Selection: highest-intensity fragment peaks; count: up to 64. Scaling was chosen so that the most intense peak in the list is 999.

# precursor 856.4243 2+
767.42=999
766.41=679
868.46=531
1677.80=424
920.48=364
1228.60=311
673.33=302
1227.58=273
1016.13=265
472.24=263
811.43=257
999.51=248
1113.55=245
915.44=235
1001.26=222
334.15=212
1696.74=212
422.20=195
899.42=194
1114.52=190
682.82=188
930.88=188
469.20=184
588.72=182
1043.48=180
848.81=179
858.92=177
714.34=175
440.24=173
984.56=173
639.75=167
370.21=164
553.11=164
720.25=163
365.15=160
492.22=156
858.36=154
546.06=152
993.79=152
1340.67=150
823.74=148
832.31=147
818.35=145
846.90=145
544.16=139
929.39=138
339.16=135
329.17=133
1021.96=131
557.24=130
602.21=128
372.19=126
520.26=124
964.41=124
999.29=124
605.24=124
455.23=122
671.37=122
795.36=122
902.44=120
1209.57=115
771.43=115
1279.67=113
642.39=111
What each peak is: 372.19 = b_4+, 714.34 = b_7+, 766.41 = y_7+, 929.39 = b_9-NH3+, 1043.48 = b_10+, 1113.55 = y_10+, 1209.57 = y_11-H2O+, 1227.58 = y_11+, 1340.67 = y_12+
Candidate: SGNLLNDMTPPVNPSR
Estimated confidence: 85%
Next best: another sequence or form (15%)
Chemical formula: C71H118N22O25S | Mass error: -1.1 ppm | Bond coverage: 6 of 15 | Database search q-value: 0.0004 | Taxon: Mus musculus | Order not shown by the fragments: S1-L4, M8-T9, P11-R16

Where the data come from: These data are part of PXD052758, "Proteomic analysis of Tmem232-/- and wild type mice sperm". Organism of origin: Mus musculus. Recorded for this sample: material: sperm from caudal epididymis; time: 8 weeks old; multiplexed genotypes: Tmem232 knockout and wild type. Enzymatic digestion was performed using trypsin. Instrument used: timsTOF Pro. Note that fragments of known charge are reported as if singly charged.